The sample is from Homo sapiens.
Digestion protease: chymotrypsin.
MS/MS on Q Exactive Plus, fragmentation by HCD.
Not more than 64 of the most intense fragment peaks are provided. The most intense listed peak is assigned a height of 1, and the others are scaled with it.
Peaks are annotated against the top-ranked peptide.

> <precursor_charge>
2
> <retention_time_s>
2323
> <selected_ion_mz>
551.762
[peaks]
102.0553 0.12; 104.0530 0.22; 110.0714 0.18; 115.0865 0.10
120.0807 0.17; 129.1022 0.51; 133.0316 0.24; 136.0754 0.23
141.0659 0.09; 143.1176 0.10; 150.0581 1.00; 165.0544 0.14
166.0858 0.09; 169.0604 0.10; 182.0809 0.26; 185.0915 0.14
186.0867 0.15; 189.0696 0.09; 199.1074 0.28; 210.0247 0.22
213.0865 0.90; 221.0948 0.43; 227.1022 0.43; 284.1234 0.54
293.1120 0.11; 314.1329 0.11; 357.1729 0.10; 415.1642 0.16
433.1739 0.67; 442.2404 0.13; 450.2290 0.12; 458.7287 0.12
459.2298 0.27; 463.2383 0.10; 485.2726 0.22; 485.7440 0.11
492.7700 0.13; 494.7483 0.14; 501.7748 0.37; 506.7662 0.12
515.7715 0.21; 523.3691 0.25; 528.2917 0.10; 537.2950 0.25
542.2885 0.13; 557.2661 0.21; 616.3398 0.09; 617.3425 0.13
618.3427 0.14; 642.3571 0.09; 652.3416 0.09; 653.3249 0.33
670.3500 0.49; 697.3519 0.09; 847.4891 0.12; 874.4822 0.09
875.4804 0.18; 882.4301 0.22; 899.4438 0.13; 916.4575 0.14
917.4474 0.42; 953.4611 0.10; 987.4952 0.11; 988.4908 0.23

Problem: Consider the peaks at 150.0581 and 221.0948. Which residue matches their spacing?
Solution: Delta = 71.0367; match: alanine (A) (residue mass 71.0371).

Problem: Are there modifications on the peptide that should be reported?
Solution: None.

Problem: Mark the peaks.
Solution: y1 +M = 150.0581 | y2 +A = 221.0948 | y4 +PD = 433.1739 | b2 +AN = 186.0867 | b4 +KQ = 442.2404 | b5 +D = 557.2661 | b6 +L = 670.3500 | b8 +PD = 882.4301 | b9 +A = 953.4611 | y4-H2O = 415.1642 | b2-NH3 = 169.0604 | b6-H2O = 652.3416 | b6-NH3 = 653.3249 | a6 = 642.3571 | int(PDA) = 284.1234 | int(QDL) = 357.1729 | int(KQDL) = 485.2726 | immonium M = 104.0530

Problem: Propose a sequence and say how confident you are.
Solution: ANKQDLPDAM
Confidence: 99%

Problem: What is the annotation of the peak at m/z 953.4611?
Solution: m/z 953.4611: b9, the first 9 residues (ANKQDLPDA), charge 1+.

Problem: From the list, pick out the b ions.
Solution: b2, b4, b5, b6, b8 and b9.

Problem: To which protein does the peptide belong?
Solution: ADP-ribosylation factor 6 (ARF6, P62330), residues 121 to 130.